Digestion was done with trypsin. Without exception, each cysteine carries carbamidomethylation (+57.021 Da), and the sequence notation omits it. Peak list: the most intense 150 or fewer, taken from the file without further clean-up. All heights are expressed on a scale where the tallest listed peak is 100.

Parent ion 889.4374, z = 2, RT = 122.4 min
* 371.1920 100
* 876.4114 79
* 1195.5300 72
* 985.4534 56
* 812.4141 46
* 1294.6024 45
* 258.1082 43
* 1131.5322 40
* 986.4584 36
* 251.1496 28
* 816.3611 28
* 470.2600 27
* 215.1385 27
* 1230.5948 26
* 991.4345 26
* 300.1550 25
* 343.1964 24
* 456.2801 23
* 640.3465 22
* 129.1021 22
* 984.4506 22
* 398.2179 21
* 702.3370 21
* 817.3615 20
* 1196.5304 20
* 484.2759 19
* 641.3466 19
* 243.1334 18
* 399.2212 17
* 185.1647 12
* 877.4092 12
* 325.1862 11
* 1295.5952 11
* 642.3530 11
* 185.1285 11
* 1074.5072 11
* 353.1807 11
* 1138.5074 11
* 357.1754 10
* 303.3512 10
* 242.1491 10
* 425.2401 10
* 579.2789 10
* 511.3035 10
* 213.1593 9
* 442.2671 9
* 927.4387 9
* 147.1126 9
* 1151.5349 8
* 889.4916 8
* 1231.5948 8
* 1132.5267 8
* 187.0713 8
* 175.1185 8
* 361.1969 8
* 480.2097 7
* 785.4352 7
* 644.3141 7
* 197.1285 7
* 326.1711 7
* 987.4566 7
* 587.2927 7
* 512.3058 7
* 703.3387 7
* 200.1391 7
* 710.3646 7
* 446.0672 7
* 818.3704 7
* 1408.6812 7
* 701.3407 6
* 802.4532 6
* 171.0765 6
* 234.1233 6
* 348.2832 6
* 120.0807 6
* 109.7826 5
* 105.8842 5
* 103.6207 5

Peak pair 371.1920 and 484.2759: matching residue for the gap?
Here the gap is 113.0839, a match for leucine or isoleucine (L/I) with its residue mass of 113.0841.

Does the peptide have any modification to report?
None.

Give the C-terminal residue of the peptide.
K, lysine.

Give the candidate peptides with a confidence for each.
IAGEIVGFDPSEVMDAK
How sure: very high, 99%

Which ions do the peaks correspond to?
371.1920 = b4; 876.4114 = y8; 1195.5300 = y11; 1294.6024 = y12; 258.1082 = AGE internal; 991.4345 = y9; 300.1550 = GEI internal; 343.1964 = a4; 456.2801 = a5; 129.1021 = y1-H2O; 1196.5304 = y11+i; 484.2759 = b5; 399.2212 = GEIV internal; 877.4092 = y8+i; 1295.5952 = y12+i; 185.1285 = b2; 353.1807 = b4-H2O; 1138.5074 = y10; 242.1491 = b3; 147.1126 = y1; 200.1391 = y2-H2O; 120.0807 = immonium F

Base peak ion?
What appears at m/z 371.1920 is b4, namely the first 4 residues (IAGE), charge 1+.

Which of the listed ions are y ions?
y1, y8, y9, y10, y11 and y12.

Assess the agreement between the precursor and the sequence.
Error -0.1 ppm vs. calculated m/z 889.4375.

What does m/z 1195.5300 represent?
That peak, m/z 1195.5300, is y11: the last 11 residues (GFDPSEVMDAK), charge 1+.